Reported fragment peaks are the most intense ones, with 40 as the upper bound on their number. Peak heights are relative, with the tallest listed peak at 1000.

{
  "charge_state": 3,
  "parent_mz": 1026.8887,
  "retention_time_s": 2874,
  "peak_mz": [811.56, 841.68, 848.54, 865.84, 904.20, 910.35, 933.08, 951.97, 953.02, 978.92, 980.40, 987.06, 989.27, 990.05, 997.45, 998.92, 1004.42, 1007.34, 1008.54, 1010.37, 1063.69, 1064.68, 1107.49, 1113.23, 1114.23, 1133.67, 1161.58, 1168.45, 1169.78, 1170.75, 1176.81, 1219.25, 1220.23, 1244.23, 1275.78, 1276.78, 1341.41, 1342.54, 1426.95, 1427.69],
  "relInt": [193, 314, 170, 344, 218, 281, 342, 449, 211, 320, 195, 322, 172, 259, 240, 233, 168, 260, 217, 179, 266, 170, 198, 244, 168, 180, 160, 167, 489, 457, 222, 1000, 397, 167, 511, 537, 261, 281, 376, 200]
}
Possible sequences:
1) LLGNMIVIVLGHHLGKEFSPC[Carbamidomethyl]AQAAFQK - highly likely, 90%
Chemical formula: C140H224N38O36S2
Monoisotopic mass: 3077.6307 Da
Mass error: +4.4 ppm
Intensity explained: 45%
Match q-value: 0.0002
Neutral mass: 3077.644 Da
Explained peaks:
m/z 841.68: y15++
m/z 848.54: b16++
m/z 904.20: b17-H2O++
m/z 910.35: y16++
m/z 978.92: y17++
m/z 987.06: b18++
m/z 1007.34: y18++
m/z 1063.69: y19++
m/z 1107.49: y10
m/z 1113.23: y20++
m/z 1169.78: y21++
m/z 1219.25: y22++
m/z 1275.78: y23++
m/z 1341.41: y24++
m/z 1426.95: y26++

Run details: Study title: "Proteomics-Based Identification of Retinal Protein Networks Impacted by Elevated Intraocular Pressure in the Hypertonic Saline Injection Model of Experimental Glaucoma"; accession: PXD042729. Derived from Rattus norvegicus. Experimental condition: strain: Brown Norway; material: retina. The digesting enzyme was trypsin. The data come from LTQ Orbitrap Velos. Fragment masses are of low resolution, good to about 0.5 m/z.